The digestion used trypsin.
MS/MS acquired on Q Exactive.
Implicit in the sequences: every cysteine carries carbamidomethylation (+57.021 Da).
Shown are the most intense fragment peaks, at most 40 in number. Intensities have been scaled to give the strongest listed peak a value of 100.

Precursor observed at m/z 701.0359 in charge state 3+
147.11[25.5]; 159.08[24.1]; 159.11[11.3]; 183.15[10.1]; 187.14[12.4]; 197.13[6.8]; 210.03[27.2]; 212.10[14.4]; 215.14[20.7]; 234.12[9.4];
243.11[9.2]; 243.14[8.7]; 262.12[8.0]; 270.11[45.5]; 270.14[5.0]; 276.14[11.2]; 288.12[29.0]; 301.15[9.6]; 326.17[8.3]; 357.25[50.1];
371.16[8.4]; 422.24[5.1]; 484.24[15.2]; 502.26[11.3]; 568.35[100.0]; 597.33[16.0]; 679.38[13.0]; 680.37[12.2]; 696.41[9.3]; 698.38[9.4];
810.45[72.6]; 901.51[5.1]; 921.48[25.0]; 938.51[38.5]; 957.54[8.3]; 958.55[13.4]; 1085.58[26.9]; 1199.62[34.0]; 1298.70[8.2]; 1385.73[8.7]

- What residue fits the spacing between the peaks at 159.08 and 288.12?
  Here the gap is 129.04, a match for glutamate (E) with its residue mass of 129.04.

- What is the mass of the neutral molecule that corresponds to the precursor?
  (m/z − 1.00728) × 3 = 2100.086 Da.

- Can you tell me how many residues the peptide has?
  Residue count: 19.

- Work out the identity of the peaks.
  147.11 y1+ | 357.25 y3+ | 568.35 y5+ | 696.41 y6+ | 810.45 y7+ | 938.51 y8+ | 1085.58 y9+ | 1199.62 y10+ | 1298.70 y11+ | 1385.73 y12+ | 159.08 b2+ | 288.12 b3+ | 502.26 b5+ | 679.38 y6-NH3+ | 921.48 y8-NH3+ | 270.11 b3-H2O+ | 484.24 b5-H2O+ | 597.33 b6-H2O+ | 698.38 b7-H2O+ | 187.14 int(LT-CO) | 197.13 int(LT-H2O) | 212.10 int(PN) | 215.14 int(LT) | 234.12 int(NF-CO) | 243.11 int(QN) | 243.14 int(EL) | 262.12 int(NF) | 276.14 int(FQ) | 301.15 int(SVN) | 422.24 int(PNPI)

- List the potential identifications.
    GTELTLTSVNFQNQPNPIK	high

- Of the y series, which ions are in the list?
  y1, y3, y5, y6, y7, y8, y9, y10, y11 and y12.